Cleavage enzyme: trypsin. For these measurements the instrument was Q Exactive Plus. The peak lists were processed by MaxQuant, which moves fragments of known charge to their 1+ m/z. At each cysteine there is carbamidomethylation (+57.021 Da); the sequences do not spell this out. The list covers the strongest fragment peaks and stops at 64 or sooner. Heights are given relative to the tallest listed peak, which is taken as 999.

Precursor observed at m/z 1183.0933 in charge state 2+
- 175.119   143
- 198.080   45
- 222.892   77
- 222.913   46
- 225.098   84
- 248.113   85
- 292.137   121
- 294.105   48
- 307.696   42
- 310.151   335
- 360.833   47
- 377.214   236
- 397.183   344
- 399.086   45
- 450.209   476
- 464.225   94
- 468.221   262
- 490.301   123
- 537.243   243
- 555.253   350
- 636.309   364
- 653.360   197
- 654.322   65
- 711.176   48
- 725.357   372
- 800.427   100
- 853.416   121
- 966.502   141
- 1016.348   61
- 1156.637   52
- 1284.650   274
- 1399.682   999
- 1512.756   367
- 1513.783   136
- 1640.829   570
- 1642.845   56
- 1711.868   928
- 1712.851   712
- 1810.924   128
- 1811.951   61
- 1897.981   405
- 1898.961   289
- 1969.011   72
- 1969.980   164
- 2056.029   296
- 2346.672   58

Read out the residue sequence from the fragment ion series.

The neutral mass calculated from the precursor m/z 1183.0933 and charge 2+ is 2364.172 Da.

The y ladder begins at 19.018 (water plus a proton) and is read from the C-terminus:
y1 175.119: +156.101 = R
y3 377.214: +202.095 = possibly A + M, or T + T
y4 490.301: +113.087 = L/I
y5 653.360: +163.059 = Y
y6 800.427: +147.067 = F
y 1284.650: +484.223 = unidentified residues
y 1399.682: +115.032 = D
y 1512.756: +113.074 = L/I
y 1640.829: +128.073 = Q
y 1711.868: +71.039 = A
y 1810.924: +99.056 = V
y 1969.011: +158.087 = possibly A + S, or G + T
y 2056.029: +87.018 = S
Remainder from the last y ion to MH+: 309.15 = unidentified residues

The b-ion series, read from the N-terminus, with a start of 1.007 (one proton):
b 310.151: +309.144 = unidentified residues
b 397.183: +87.032 = S
b 468.221: +71.038 = A
b 555.253: +87.032 = S
b 654.322: +99.069 = V
b 725.357: +71.035 = A
b 853.416: +128.059 = Q
b 966.502: +113.086 = L/I

These steps get as far as [gap 309.144]SASVAQLD[gap 484.223]FYL[gap 202.095]R, leaving the gaps open. Any L could be I.

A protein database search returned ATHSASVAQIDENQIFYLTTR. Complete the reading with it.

ATH weighs 309.144, for the gap of 309.144.
ENQI weighs 484.228, for the gap of 484.223.
TT weighs 202.095, for the gap of 202.095.
Whole peptide: calculated 2364.171 Da, measured 2364.172.

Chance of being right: 0.99
Fragment ions: y1 175.12; y3 377.21; y4 490.30; y5 653.36; y6 800.43; y10 1284.65; y11 1399.68; y12 1512.76; y13 1640.83; y14 1711.87; y15 1810.92; y16 1897.98; y17 1969.01; y18 2056.03; b3 310.15; b4 397.18; b5 468.22; b6 555.25; b7 654.32; b8 725.36; b9 853.42; b10 966.50; b3-H2O 292.14; b5-H2O 450.21; b6-H2O 537.24; b7-H2O 636.31; int HS 225.10